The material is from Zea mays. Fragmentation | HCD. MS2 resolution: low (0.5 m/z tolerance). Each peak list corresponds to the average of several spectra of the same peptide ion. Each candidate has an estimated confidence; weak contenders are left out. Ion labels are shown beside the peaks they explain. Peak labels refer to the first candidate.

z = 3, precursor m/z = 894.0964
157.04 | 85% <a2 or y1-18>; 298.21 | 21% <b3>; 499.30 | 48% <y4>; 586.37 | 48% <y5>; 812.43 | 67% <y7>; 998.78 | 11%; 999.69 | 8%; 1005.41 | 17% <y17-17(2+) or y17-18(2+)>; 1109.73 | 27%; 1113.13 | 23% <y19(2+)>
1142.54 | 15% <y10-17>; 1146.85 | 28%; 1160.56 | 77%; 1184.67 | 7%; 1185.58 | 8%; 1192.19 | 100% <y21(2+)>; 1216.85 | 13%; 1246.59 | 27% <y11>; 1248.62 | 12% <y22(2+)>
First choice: SPITGTPYHEGM[Oxidation]M[Oxidation]SPSYLLSPNIR [fairly confident, 90%]
PTMs: oxidation on M12 and oxidation on M13; Calculated mass: 2679.2673 Da; Intensity explained: 72%; Backbone bonds with an ion: 7 of 23; Order not shown by the fragments: S1-P2, T4-G5, T6-M13, S14-Y17, P21-R24